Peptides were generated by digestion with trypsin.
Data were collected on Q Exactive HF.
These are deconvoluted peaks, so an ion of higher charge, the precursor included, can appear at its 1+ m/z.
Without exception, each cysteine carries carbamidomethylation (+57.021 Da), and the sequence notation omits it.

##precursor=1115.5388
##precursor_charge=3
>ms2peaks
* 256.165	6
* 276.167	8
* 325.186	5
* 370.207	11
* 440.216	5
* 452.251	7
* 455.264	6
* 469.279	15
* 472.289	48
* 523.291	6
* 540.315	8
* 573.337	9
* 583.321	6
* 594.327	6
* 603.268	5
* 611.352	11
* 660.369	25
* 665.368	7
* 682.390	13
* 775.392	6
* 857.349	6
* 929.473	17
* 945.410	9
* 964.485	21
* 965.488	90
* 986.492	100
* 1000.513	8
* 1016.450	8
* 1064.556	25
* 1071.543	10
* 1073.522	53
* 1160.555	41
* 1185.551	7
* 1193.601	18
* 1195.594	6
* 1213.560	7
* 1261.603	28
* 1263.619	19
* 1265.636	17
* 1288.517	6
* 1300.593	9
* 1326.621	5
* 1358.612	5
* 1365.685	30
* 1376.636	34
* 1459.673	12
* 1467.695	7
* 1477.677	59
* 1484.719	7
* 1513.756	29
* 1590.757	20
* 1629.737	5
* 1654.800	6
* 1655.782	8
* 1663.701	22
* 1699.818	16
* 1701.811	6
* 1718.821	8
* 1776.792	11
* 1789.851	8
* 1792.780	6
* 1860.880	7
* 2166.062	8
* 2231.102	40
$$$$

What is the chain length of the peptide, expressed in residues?
Its length is 34 residues.

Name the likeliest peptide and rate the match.
* GVVNVAAAGNSNMDLAAAQLTDTSSPNDSTPVTR	99%

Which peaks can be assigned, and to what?
256.17 = b3; 276.17 = y2; 370.21 = b4; 452.25 = b5-NH3; 455.26 = y4-NH3; 469.28 = b5; 472.29 = y4; 523.29 = b6-NH3; 540.32 = b6; 573.34 = y5; 594.33 = b7-NH3; 611.35 = b7; 660.37 = y6; 665.37 = b8-NH3; 682.39 = b8; 775.39 = y7; 986.49 = y9; 1073.52 = y10; 1160.56 = y11; 1261.60 = y12; 1300.59 = b14; 1358.61 = y13-H2O; 1376.64 = y13; 1459.67 = y14-H2O; 1467.70 = b16-NH3; 1477.68 = y14; 1484.72 = b16; 1590.76 = y15; 1718.82 = y16; 1789.85 = y17; 1860.88 = y18

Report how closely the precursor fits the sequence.
The m/z calculates to 1115.5390, so the error is -0.1 ppm.

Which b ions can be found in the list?
b3, b4, b5, b6, b7, b8, b14 and b16.

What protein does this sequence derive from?
Thermophilic serine proteinase (SRIMR7_31970, A0ABY3Z8Z8), residues 328 to 361.